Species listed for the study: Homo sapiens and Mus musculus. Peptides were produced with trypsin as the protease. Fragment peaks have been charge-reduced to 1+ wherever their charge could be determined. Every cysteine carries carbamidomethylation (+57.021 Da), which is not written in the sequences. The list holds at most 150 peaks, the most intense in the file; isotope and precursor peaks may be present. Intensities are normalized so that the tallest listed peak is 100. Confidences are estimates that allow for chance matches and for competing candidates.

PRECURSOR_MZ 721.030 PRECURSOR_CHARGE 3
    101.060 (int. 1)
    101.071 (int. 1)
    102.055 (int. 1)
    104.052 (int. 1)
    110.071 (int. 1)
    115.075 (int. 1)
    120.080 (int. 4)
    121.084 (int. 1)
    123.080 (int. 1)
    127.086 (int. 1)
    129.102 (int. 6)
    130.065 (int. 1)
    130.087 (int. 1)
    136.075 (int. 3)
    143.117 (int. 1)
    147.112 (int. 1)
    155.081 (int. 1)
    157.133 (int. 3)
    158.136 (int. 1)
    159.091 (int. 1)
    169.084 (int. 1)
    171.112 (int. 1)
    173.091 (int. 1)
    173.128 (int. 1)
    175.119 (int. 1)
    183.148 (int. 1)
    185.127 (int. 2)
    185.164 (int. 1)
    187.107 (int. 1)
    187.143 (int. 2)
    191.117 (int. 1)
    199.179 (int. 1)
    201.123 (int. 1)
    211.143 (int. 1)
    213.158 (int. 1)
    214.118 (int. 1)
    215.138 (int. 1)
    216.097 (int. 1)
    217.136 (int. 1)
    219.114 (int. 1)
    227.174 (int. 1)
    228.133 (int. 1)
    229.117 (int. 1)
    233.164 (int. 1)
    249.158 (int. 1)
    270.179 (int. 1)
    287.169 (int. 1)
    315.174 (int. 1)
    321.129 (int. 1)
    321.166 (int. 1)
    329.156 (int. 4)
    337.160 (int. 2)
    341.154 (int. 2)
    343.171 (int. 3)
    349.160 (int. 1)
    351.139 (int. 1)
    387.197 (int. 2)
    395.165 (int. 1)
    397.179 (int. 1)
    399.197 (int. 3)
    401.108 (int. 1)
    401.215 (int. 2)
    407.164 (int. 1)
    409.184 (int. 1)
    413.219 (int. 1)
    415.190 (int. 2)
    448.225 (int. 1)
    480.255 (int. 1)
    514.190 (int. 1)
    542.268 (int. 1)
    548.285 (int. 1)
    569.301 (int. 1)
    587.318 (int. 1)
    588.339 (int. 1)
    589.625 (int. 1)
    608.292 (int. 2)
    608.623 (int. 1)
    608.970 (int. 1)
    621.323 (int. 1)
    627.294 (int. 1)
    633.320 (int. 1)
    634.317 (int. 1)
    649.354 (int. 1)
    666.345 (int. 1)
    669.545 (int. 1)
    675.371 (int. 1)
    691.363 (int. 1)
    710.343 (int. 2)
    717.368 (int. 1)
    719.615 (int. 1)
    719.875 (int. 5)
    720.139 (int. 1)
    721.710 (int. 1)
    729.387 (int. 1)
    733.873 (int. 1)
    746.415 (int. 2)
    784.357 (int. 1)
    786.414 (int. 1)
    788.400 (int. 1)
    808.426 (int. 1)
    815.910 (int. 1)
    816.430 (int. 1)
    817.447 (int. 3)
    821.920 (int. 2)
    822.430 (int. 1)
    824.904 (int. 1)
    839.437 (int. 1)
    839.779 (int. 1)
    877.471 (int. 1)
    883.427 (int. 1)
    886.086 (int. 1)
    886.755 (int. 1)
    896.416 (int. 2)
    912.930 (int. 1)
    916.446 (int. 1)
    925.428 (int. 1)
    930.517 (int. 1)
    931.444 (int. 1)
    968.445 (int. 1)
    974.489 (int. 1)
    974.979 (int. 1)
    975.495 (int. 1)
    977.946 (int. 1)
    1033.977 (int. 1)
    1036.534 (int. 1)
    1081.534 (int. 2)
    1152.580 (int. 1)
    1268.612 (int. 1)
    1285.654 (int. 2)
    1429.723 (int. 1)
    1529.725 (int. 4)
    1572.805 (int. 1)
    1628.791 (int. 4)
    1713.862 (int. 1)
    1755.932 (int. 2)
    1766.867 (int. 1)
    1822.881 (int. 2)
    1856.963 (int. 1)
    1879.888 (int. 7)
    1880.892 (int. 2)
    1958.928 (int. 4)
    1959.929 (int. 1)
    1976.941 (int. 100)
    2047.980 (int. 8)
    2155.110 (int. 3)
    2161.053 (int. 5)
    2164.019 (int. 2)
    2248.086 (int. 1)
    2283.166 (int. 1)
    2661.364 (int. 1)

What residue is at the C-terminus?
Residue: arginine (R).

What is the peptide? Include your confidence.
1. LAPGGHVGRFCIWTESAFR - very strong, 99%

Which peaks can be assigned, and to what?
102.055 Imm-E | 110.071 Imm-H | 120.080 Imm-F | 121.084 Imm-F M+1 | 127.086 int(PG-CO) | 155.081 int(PG) | 157.133 a2 | 158.136 a2 M+1 | 159.091 Imm-W | 175.119 y1 | 185.127 b2 | 349.160 int(PGGH) | 401.215 int(IWT) | 448.225 int(PGGHV) | 480.255 y4 | 710.343 y6 | 717.368 b13-H2O(2+) | 883.427 y14(2+) | 896.416 y7 | 931.444 y16-H2O(2+) | 1529.725 y12 | 1628.791 y13 | 1822.881 y15 | 1879.888 y16 | 1880.892 y16 M+1 | 1958.928 y17-H2O | 1959.929 y17-H2O M+1 | 1976.941 y17 | 2047.980 y18 | 2161.053 precursor